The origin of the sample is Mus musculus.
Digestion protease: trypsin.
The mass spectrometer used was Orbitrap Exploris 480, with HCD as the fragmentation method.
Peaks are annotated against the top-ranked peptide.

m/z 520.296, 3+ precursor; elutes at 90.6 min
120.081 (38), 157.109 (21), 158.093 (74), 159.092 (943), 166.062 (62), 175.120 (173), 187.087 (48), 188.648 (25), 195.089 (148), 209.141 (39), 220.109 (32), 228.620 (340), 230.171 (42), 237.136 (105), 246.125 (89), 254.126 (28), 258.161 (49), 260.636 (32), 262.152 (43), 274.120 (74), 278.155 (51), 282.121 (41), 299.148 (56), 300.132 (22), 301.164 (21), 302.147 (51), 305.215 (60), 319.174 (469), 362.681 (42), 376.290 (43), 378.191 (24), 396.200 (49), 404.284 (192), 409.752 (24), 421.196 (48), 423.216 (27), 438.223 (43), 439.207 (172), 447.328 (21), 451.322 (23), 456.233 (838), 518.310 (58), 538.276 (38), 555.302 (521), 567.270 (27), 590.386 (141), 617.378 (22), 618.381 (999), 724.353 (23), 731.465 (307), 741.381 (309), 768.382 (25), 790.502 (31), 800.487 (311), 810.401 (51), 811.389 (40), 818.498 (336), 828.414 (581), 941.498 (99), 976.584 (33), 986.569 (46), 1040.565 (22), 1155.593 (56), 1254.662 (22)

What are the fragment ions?
175.120: y1 +R; 262.152: y2 +S; 319.174: y3 +G; 456.233: y4 +H; 228.620: y4(2+); 555.302: y5 +V; 278.155: y5(2+); 741.381: y6 +W; 828.414: y7 +S; 941.498: y8 +L; 1040.565: y9 +V; 1155.593: y10 +D; 404.284: b1 +(tmtpro)-V; 618.381: b3 +DV; 731.465: b4 +L; 818.498: b5 +S; 157.109: y1-H2O; 158.093: y1-NH3; 301.164: y3-H2O; 302.147: y3-NH3; 438.223: y4-H2O; 439.207: y4-NH3; 220.109: y4-NH3(2+); 538.276: y5-NH3; 724.353: y6-NH3; 362.681: y6-NH3(2+); 810.401: y7-H2O; 811.389: y7-NH3; 800.487: b5-H2O; 986.569: b6-H2O; 376.290: a1; 590.386: a3; 790.502: a5; 195.089: int HG; 209.141: int VH-CO; 237.136: int VH; 246.125: int SW-CO; 274.120: int SW; 282.121: int HGS; 423.216: int WVH; 159.092: immonium W; 305.215: intact tag

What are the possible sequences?
(tmtpro)-VDVLSWVHGSR
How sure: very high
Other possibilities: none close

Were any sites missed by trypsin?
Count: 0.

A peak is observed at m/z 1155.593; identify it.
The annotation at m/z 1155.593 is y10, which stands for the last 10 residues (DVLSWVHGSR), charge 1+.